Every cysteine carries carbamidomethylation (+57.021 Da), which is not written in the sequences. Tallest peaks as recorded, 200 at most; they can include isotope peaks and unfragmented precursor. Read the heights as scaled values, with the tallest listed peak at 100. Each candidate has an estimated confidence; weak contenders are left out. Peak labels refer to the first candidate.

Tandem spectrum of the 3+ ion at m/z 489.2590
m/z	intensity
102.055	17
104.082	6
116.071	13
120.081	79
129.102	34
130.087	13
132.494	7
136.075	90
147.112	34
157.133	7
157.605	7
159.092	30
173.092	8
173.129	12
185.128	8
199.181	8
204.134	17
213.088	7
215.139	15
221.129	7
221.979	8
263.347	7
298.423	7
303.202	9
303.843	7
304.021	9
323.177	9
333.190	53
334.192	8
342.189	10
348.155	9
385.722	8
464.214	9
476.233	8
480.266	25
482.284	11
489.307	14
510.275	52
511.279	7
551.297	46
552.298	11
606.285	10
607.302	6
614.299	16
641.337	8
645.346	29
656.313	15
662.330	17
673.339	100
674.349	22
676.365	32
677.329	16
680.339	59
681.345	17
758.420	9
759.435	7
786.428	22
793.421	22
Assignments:
mz,ion
102.055,immonium E
120.081,immonium F
129.102,y1-H2O
130.087,y1-NH3
136.075,immonium Y
147.112,y1
159.092,immonium W
333.190,y2
334.192,y2 M+1
342.189,b3
348.155,int(EAF)
480.266,y3
482.284,a5
510.275,b5
511.279,b5 M+1
551.297,y4
552.298,y4 M+1
645.346,a6
656.313,b6-NH3
662.330,y5-H2O
673.339,b6
674.349,b6 M+1
676.365,y11²⁺
680.339,y5
681.345,y5 M+1
786.428,b7
793.421,y6
Sequences that fit:
- NARPAYLEAFWK (confidence 99%)
Mods: none
Mass error: +2.6 ppm
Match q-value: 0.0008
Residues whose order the peaks leave open: A2-R3, P4-A5

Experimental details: Gill proteins extracted in SDT buffer and digested with trypsin by FASP; 800 ng of peptides separated on a 75 cm C18 column with a 140 min gradient; Q Exactive HF data-dependent top-15 HCD acquisition. The sample: organism: Loripes orbiculatus with symbionts (Candidatus Thiodiazotropha taylori, Shewanella sp.); material: gill tissue; setting: intertidal seagrass sediment. Protease: trypsin. Instrument: Q Exactive HF, HCD.